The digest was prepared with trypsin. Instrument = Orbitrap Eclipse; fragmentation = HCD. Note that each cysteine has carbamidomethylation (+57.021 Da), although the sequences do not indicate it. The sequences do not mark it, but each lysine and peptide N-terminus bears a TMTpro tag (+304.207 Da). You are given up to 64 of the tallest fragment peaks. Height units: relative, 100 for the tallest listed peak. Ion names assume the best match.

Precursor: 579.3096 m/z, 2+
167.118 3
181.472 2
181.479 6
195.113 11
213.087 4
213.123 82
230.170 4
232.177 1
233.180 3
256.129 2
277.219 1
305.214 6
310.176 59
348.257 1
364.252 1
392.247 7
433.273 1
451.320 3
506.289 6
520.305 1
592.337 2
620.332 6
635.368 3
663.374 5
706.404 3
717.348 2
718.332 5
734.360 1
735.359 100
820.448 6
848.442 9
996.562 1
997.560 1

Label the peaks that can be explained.
213.123 y2 +PP
310.176 y3 +P
392.247 b1 +S
506.289 b2 +N
620.332 b3 +N
735.359 b4 +D
848.442 b5 +I
195.113 y2-18
717.348 b4-18
718.332 b4-17
364.252 a1
592.337 a3
820.448 a5
305.214 intact tag

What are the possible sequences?
1. SNNDIPPP, 0.98

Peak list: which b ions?
b1, b2, b3, b4 and b5.

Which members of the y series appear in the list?
y2 and y3.

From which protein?
Ataxin-10 (Atxn10, P28658, Mus musculus), residues 468 to 475.